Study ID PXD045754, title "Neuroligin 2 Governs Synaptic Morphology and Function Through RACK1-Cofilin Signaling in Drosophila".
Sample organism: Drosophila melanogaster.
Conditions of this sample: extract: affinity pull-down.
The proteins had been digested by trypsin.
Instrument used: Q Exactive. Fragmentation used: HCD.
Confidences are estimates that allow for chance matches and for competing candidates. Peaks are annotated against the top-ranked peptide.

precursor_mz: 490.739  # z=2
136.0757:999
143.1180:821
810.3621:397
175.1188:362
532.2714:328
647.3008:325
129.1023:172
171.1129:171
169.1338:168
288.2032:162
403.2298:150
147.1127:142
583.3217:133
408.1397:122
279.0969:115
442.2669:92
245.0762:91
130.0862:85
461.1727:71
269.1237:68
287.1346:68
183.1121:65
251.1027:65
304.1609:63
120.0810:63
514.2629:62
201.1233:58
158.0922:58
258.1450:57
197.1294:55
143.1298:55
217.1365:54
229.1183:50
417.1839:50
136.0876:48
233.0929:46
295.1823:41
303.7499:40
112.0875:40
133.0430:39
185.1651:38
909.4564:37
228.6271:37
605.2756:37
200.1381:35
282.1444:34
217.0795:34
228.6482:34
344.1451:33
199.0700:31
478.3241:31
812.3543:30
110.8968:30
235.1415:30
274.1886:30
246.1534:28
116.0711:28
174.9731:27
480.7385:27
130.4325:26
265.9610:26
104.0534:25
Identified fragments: 175.1188 y1, 304.1609 y2, 403.2298 y3, 532.2714 y4, 647.3008 y5, 810.3621 y6, 171.1129 b2, 158.0922 y1-NH3, 287.1346 y2-NH3, 514.2629 y4-H2O, 143.1180 a2, 201.1233 EV-CO internal, 217.0795 DE-CO internal, 229.1183 EV internal, 245.0762 DE internal, 251.1027 YD-CO internal, 279.0969 YD internal, 344.1451 DEV internal, 408.1397 YDE internal, 112.0875 imm R-NH3, 136.0757 imm Y
Leading candidate: AVYDEVER
Match confidence: very high, 99%
Competing matches: none
PTMs: none | Chemical formula: C42H65N11O16 | Theoretical neutral mass: 979.4611 Da | Intensity explained: 65% | Backbone bonds with an ion: 6 of 7 | Measured neutral mass: 979.463 Da | Residues the ladder does not order: A1-V2